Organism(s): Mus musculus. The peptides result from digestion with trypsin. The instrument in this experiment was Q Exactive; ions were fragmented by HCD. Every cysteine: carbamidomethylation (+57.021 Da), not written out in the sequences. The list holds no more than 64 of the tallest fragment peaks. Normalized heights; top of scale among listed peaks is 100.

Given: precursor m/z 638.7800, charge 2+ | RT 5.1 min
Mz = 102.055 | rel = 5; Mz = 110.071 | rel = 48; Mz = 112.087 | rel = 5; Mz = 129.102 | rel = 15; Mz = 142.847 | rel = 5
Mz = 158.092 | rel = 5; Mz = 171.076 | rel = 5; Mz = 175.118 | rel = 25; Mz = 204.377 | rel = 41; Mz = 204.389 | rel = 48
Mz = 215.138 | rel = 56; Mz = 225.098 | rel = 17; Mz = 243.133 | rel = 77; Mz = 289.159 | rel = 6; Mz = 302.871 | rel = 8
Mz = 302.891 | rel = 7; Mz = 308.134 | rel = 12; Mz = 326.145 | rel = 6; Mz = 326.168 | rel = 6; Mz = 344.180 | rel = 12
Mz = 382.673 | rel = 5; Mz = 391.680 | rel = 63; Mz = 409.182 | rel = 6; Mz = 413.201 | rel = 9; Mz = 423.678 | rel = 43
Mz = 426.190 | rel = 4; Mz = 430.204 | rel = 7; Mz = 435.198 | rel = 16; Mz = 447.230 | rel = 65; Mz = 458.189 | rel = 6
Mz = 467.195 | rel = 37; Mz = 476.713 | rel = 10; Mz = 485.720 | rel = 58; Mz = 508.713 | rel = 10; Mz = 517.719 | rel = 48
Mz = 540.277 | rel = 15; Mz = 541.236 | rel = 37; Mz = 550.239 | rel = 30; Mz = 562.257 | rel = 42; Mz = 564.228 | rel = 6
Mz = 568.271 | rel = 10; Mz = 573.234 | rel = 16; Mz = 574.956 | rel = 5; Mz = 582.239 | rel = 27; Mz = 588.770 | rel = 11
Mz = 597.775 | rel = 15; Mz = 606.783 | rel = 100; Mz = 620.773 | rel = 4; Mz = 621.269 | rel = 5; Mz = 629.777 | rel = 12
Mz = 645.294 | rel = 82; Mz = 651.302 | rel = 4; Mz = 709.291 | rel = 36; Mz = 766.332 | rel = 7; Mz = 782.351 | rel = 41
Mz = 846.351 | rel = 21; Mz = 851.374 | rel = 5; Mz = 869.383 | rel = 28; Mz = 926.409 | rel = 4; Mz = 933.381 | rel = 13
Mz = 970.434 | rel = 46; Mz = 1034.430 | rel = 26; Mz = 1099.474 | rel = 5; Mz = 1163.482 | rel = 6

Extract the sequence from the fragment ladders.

Precursor: m/z 638.7800; charge: 2+; neutral mass: 1275.545 Da.

Starting from water plus a proton (19.018), the y series reads from the C-terminus:
y1 175.118: +156.100 = R
y2 289.159: +114.041 = N
y4 447.230: +158.071 = a mass that would fit A + S, or G + T
y5 562.257: +115.027 = D
y6 709.291: +147.034 = M(+15.99)
y7 846.351: +137.060 = H
y8 933.381: +87.030 = S
y9 1034.430: +101.049 = T
Last y ion to whole peptide (MH+): 242.12 = a mass that would fit E + L/I, or K + N

b ions: N-terminus first, starting mass one proton (1.007):
b2 243.133: +242.126 = a mass that would fit E + L/I, or K + N
b3 344.180: +101.047 = T
b5 568.271: +224.091 = a mass that would fit H + S

Combined: <gap 242.126>TSHM(ox)D<gap 158.071>NR. These steps give only the mass of each gap.

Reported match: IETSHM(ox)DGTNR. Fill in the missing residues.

- IE: calculated 242.127, observed 242.126
- GT: calculated 158.069, observed 158.071
The peptide's calculated mass is 1275.551 Da.

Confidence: near certain
Ion assignments:
606.78 → p-CH4SO(2+)
645.29 → y6-CH4SO
243.13 → b2
447.23 → y4
391.68 → y7-CH4SO(2+)
485.72 → y9-CH4SO(2+)
215.14 → a2
517.72 → y9(2+)
110.07 → imm. H
970.43 → y9-CH4SO
423.68 → y7(2+)
562.26 → y5
782.35 → y7-CH4SO
467.20 → y8(2+)
709.29 → y6
550.24 → y10-CH4SO(2+)
869.38 → y8-CH4SO
582.24 → y10(2+)
1034.43 → y9
175.12 → y1
846.35 → y7
225.10 → internal-SH
435.20 → y8-CH4SO(2+)
573.23 → y10-H2O(2+)
540.28 → a5
933.38 → y8
629.78 → p-H2O(2+)
308.13 → internal-TSH-H2O
344.18 → b3
568.27 → b5
508.71 → y9-H2O(2+)
413.20 → b4-H2O
766.33 → b7-CH4SO
430.20 → y4-NH3
326.17 → b3-H2O
289.16 → y2
326.15 → internal-TSH
458.19 → y8-H2O(2+)
1099.47 → y10-CH4SO
112.09 → imm. R-NH3
158.09 → y1-NH3
102.06 → imm. E